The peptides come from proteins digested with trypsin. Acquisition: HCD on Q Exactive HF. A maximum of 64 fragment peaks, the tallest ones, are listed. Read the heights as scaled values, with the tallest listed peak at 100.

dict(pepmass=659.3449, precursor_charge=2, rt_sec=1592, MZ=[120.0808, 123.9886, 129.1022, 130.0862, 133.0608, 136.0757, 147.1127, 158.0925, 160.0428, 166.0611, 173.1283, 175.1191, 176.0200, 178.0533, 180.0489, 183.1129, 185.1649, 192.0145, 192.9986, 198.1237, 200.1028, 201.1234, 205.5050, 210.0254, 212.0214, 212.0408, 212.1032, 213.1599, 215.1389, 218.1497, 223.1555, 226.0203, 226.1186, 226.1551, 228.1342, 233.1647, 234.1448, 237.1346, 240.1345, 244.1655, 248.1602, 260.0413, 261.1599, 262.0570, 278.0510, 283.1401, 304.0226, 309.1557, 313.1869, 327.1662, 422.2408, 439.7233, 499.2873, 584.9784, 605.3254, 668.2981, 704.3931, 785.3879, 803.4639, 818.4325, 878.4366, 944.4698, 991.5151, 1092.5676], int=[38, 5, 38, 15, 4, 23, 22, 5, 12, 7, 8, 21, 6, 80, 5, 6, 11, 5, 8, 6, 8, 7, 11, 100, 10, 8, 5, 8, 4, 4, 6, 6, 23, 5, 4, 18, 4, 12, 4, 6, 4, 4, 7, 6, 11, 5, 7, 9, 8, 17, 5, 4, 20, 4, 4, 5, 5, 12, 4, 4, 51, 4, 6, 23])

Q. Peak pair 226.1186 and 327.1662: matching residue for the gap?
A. Delta = 101.0476; match: threonine (T) (residue mass 101.0477).

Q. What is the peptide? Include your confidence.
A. PQTLPLSYQDR
Probability: 99%

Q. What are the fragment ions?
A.
136.0757: Imm-Y
158.0925: y(1)-NH3
175.1191: y(1)
198.1237: a(2)
226.1186: b(2)
309.1557: b(3)-H2O
327.1662: b(3)
422.2408: b(4)-H2O
439.7233: y(7) 2+
668.2981: y(5)
878.4366: y(7)
991.5151: y(8)
1092.5676: y(9)

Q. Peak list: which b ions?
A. b2 and b3.

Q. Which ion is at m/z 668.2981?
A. m/z 668.2981 represents y(5), namely the last 5 residues (SYQDR), charge 1+.

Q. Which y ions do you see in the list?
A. y1, y5, y7, y8 and y9.

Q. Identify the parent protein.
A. Gamma-tubulin complex component 3 (TUBGCP3, Q96CW5), residues 136 to 146.